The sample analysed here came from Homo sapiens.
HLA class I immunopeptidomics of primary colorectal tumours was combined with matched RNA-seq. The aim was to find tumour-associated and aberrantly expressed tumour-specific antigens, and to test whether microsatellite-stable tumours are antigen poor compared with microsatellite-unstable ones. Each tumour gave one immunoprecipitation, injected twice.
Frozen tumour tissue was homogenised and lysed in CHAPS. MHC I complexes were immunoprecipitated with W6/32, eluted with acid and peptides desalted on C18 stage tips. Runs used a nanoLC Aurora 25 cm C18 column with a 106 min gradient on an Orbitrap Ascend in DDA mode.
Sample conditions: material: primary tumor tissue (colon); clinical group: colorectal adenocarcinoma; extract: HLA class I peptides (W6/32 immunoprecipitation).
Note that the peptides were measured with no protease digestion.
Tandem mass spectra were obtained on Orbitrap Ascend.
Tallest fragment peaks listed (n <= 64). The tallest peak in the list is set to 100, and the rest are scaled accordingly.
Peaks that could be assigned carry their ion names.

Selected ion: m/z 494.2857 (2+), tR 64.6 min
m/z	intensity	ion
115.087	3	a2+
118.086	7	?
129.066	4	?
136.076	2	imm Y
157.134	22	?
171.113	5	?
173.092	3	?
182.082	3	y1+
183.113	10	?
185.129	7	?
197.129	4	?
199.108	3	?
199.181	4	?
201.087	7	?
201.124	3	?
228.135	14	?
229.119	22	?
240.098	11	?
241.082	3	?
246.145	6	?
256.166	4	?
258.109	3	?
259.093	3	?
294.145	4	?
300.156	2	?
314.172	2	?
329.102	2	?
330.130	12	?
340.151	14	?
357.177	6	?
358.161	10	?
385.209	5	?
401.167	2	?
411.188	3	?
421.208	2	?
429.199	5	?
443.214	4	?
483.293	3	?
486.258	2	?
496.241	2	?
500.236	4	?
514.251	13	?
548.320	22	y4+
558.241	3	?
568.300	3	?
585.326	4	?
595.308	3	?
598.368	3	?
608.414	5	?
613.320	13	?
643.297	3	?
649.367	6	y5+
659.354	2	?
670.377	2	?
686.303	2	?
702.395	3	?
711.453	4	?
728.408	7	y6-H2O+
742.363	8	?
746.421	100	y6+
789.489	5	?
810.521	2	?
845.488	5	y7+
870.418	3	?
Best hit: AAVPTPRLY (99%)
Modifications: none | Formula: C46H74N12O12 | Monoisotopic mass: 986.5549 Da | Precursor mass error: +2.0 ppm | Matched intensity: 32% | Species: Homo sapiens | Residues the ladder does not order: P6-L8